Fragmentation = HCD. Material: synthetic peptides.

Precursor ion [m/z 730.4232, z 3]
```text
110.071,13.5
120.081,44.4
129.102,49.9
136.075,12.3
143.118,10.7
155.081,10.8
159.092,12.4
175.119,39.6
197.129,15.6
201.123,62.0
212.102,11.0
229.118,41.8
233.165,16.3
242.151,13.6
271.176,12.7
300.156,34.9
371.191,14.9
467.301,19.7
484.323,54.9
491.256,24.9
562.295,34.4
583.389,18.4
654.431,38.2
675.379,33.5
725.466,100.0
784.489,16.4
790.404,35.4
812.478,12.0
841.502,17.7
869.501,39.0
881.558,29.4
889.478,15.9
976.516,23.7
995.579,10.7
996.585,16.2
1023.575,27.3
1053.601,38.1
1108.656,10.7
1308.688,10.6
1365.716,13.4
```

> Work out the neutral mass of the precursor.
Computed: 2188.248 Da. Method: (m/z − 1.00728) × 3.

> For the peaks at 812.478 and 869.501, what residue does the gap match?
The residue matching the gap of 57.023 is glycine (G), residue mass 57.021.

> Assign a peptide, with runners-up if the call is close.
LRVLGSWGPGLGDGVAAVPVLR
Reliability: 99%

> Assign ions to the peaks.
- 725.466: y7
- 484.323: y4
- 175.119: y1
- 869.501: b8
- 654.431: y6
- 1053.601: y11
- 881.558: y9
- 1023.575: b10
- 467.301: y4-NH3
- 583.389: y5
- 841.502: a8
- 233.165: b4-NH3^2
- 996.585: y10
- 197.129: int(VP)
- 242.151: int(VAA)
- 1365.716: b14
- 271.176: y2-NH3
- 159.092: W immonium
- 812.478: b7
- 212.102: int(GPG)
- 155.081: int(GP)
- 995.579: a10

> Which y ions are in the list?
y1, y4, y5, y6, y7, y9, y10 and y11.

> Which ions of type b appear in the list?
b7, b8, b10 and b14.

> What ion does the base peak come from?
m/z 725.466 is labelled y7, which refers to the last 7 residues (AAVPVLR), charge 1+.

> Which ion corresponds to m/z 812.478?
m/z 812.478 is assigned as b7, that is, the first 7 residues (LRVLGSW), charge 1+.